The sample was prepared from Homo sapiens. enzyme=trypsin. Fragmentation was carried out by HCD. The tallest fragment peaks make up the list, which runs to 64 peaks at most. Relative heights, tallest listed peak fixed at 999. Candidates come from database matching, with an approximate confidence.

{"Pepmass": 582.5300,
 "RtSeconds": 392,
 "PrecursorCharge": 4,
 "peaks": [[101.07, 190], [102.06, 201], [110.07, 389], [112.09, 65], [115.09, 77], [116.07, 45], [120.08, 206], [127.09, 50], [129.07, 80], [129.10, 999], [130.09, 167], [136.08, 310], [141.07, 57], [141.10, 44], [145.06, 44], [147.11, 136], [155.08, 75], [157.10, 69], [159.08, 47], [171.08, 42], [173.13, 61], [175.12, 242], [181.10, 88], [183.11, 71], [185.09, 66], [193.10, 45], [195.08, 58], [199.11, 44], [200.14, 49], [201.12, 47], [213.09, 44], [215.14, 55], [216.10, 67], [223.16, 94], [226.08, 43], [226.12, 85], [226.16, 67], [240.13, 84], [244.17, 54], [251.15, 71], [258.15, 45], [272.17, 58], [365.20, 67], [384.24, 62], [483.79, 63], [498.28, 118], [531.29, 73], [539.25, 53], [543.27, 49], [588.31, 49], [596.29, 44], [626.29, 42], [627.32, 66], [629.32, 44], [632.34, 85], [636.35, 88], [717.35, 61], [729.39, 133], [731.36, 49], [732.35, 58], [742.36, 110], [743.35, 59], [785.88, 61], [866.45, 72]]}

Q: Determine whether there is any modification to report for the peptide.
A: None.

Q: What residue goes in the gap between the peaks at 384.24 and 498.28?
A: A residue mass of 114.04, that of asparagine (N), matches the observed gap of 114.04.

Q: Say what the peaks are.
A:
101.07 → imm(Q)
102.06 → imm(E)
110.07 → imm(H)
112.09 → imm(R-NH3)
120.08 → imm(F)
127.09 → b2-NH3++
175.12 → y1+
365.20 → y6++
384.24 → b3+
498.28 → b4+
531.29 → y4+
627.32 → b5+
632.34 → y5+
729.39 → y6+
742.36 → b6+
866.45 → y7+

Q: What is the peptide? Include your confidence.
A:
1) RINNEDNSQFKDHPTLNER: 90%

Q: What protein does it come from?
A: Serine/threonine-protein kinase tousled-like 1 (TLK1, Q9UKI8), residues 437 to 455.

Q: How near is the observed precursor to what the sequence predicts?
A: The error is -6.1 ppm, given a calculated m/z of 582.5335.